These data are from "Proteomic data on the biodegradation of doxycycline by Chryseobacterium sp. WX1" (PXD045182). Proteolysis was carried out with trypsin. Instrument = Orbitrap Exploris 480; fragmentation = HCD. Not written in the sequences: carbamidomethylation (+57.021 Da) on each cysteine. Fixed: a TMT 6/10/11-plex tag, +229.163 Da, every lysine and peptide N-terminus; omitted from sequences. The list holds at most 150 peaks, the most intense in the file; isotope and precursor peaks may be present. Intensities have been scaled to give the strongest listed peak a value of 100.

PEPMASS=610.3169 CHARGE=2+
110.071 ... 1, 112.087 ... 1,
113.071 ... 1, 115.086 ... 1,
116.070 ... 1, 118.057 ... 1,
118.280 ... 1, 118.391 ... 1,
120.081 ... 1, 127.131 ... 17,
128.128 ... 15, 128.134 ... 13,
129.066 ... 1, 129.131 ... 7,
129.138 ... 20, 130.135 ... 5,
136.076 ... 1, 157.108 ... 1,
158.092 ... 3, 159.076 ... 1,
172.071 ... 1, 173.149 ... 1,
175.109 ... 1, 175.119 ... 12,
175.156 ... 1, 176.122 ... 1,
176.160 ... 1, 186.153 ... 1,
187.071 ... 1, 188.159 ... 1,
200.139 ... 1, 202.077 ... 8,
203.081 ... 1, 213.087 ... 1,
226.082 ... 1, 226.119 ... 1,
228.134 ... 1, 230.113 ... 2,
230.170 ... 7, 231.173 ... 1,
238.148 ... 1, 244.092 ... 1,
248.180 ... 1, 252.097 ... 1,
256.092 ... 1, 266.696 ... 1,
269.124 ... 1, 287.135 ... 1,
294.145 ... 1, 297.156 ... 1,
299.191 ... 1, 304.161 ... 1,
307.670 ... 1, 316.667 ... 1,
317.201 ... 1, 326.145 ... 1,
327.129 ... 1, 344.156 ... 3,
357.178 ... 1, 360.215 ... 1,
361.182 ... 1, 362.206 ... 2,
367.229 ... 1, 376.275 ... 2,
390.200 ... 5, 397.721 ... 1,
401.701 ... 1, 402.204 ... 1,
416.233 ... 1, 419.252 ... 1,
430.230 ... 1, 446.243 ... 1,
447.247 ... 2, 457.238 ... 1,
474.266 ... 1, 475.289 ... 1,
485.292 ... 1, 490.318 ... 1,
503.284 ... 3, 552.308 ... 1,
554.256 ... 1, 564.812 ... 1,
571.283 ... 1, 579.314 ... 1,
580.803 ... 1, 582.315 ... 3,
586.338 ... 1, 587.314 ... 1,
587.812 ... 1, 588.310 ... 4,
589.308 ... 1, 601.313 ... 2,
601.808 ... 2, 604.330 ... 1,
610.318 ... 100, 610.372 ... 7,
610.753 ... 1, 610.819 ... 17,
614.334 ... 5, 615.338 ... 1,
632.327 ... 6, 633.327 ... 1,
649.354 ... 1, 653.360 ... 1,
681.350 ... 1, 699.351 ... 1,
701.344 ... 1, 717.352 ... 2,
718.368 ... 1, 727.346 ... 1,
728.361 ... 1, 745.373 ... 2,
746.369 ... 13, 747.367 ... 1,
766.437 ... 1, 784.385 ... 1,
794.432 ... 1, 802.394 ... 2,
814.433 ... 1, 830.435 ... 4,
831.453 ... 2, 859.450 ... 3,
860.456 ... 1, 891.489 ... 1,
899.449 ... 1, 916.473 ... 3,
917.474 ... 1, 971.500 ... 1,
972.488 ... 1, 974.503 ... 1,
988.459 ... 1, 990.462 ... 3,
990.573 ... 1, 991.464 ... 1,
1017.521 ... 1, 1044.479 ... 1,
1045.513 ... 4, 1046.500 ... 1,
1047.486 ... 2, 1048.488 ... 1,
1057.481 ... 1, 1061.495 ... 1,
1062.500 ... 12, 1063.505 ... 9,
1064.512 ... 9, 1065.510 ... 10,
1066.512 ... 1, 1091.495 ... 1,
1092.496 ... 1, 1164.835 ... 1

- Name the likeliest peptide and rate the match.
  CIENIGER (very strong)

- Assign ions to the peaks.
  112.087 immonium R-17, 127.131 reporter, 128.128 reporter, 128.134 reporter, 129.131 reporter, 129.138 reporter, 130.135 reporter, 157.108 y1-18, 158.092 y1-17, 159.076 internal GE-28, 175.119 y1, 176.122 y1 isotope, 187.071 internal GE, 200.139 internal NI-28, 226.082 internal EN-18, 228.134 internal NI, 230.170 intact tag, 231.173 intact tag isotope, 244.092 internal EN, 287.135 y2-17, 304.161 y2, 344.156 y3-17, 357.178 internal IEN, 361.182 y3, 362.206 a1, 390.200 b1, 457.238 y4-17, 474.266 y4, 475.289 a2, 503.284 b2, 571.283 y5-17, 588.310 y5, 589.308 y5 isotope, 601.313 prec-18^2, 601.808 prec-17^2, 604.330 a3, 610.318 prec^2, 610.819 prec^2 isotope, 632.327 b3, 633.327 b3 isotope, 717.352 y6, 728.361 b4-18, 746.369 b4, 747.367 b4 isotope, 830.435 y7, 831.453 a5, 859.450 b5, 860.456 b5 isotope, 899.449 b6-17, 916.473 b6, 917.474 b6 isotope, 1017.521 a7, 1045.513 b7

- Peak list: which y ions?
  y1, y2, y3, y4, y5, y6 and y7.

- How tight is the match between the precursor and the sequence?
  m/z (calc) = 610.3188; error = -3.0 ppm.

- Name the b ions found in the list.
  b1, b2, b3, b4, b5, b6 and b7.